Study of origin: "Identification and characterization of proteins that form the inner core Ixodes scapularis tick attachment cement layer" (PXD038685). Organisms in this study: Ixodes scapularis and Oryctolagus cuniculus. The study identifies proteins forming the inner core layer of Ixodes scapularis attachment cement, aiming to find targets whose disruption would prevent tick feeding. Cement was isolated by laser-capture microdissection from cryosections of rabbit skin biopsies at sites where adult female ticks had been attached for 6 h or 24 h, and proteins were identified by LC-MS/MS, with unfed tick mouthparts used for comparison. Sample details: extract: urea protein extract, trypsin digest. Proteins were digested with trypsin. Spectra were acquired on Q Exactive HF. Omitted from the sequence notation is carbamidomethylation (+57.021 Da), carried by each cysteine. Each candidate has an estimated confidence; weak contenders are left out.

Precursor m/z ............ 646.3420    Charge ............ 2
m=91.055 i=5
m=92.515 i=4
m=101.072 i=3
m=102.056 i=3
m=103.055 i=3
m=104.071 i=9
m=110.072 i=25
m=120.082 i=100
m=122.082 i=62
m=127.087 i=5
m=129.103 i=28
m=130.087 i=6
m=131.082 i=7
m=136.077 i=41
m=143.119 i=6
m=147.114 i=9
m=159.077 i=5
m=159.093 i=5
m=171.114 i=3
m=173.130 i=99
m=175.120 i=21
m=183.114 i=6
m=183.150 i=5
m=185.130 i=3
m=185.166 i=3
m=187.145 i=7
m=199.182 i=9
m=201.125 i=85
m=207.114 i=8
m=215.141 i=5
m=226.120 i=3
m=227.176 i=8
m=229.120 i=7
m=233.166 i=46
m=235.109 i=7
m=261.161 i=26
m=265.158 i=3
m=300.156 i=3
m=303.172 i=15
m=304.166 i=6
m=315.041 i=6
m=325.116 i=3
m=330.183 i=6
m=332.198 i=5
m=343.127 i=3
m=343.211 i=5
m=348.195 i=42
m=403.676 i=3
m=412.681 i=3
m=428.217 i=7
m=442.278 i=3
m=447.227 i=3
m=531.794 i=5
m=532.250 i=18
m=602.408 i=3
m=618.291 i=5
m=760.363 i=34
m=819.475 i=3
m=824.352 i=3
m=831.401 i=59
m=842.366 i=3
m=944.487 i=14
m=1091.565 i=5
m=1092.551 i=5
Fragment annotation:
* 175.120 = y1 +R
* 304.166 = y2 +E
* 532.250 = y4 +NN
* 760.363 = y6 +DI
* 831.401 = y7 +A
* 944.487 = y8 +L
* 1091.565 = y9 +F
* 201.125 = b2 +SI
* 348.195 = b3 +F
* 183.114 = b2-H2O
* 330.183 = b3-H2O
* 173.130 = a2
* 185.130 = LA internal
* 229.120 = DI internal
* 233.166 = IF-CO internal
* 261.161 = IF internal
* 300.156 = LAD internal
* 332.198 = FLA internal
* 447.227 = FLAD internal
* 102.056 = imm(E)
* 120.082 = imm(F)
Candidate: SIFLADINNER - near certain, 99%
Calculated mass: 1290.6568 Da
Error: +9.8 ppm
Species: Ixodes scapularis
Order not shown by the fragments: S1-I2, D6-I7